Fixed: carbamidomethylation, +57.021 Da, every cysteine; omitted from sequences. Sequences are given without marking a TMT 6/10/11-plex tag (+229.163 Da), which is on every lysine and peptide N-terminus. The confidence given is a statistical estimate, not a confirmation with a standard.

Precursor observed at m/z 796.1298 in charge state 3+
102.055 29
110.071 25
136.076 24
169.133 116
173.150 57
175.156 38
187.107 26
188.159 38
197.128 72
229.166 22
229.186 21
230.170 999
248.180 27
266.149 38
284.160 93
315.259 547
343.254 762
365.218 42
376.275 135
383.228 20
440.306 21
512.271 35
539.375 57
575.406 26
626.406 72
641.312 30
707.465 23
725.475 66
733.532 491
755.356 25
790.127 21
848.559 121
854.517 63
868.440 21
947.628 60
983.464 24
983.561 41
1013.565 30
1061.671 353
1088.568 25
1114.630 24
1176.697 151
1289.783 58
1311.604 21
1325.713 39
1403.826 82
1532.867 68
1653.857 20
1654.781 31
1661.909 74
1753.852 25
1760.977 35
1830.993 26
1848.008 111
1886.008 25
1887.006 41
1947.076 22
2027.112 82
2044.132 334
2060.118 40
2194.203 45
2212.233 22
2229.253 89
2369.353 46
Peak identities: 230.170 whole tag; 343.254 b1; 315.259 a1; 733.532 y2; 1061.671 y5; 2044.132 y14; 1176.697 y6; 376.275 y1; 848.559 y3; 169.133 PV-CO internal; 1848.008 y12; 284.160 PVS internal; 1403.826 y8; 2027.112 y14-NH3; 1661.909 y10; 197.128 PV internal; 626.406 b4; 1532.867 y9; 725.475 b5; 854.517 b6; 947.628 y4; 1289.783 y7; 539.375 b3; 983.561 b7; 1325.713 b10; 266.149 PVS-H2O internal; 1760.977 y11; 512.271 PVSVE internal; 1013.565 y14-H2O(2+); 641.312 PVSVEE internal; 102.055 imm E; 187.107 VS internal; 1830.993 y12-NH3; 707.465 b5-H2O; 1947.076 y13; 440.306 b2; 790.127 precursor-H2O(3+); 383.228 PVSV internal; 1653.857 b13
Leading candidate: IPVSVEENIDNVDKK
Confidence: 0.99
PTMs: only the fixed ones; Formula: C97[13C]12H183N22[15N]3O33; Precursor mass error: -2.0 ppm; Share of listed intensity explained: 87%; Cleavages seen: 14 of 14; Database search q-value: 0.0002; Protein: Mechanosensitive ion channel (kefA, X5DXG8); Organism: Staphylococcus aureus

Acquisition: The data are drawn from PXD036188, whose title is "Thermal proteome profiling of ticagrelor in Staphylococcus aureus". organism=Staphylococcus aureus. Sample conditions: tmt mix: ticagrelor doses and temperatures (2D thermal proteome profiling). Digestion was done with trypsin. Mass spectrometer: Q Exactive.